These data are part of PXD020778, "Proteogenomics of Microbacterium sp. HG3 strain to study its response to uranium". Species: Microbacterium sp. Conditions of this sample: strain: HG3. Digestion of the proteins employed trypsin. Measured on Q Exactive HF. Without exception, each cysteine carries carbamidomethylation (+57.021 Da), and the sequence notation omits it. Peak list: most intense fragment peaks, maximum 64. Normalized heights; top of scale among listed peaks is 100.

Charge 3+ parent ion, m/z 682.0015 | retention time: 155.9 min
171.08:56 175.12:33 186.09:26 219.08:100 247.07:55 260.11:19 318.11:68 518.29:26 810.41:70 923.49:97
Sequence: DMAMQFLGQVLEYTLER [90%]
Modified residues: none; Chemical formula: C90H142N22O28S2; Calculated monoisotopic mass: 2042.9805 Da; Cleavages seen: 6 of 16; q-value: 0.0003; Residues the ladder does not order: D1-M2, M4-V10, E12-Y13, T14-E16
Ions assigned:
- a2, 219.08
- y7, 923.49
- y6, 810.41
- b3, 318.11
- b2, 247.07
- y1, 175.12
- internal GQ, 186.09
- y4, 518.29
- internal MQ, 260.11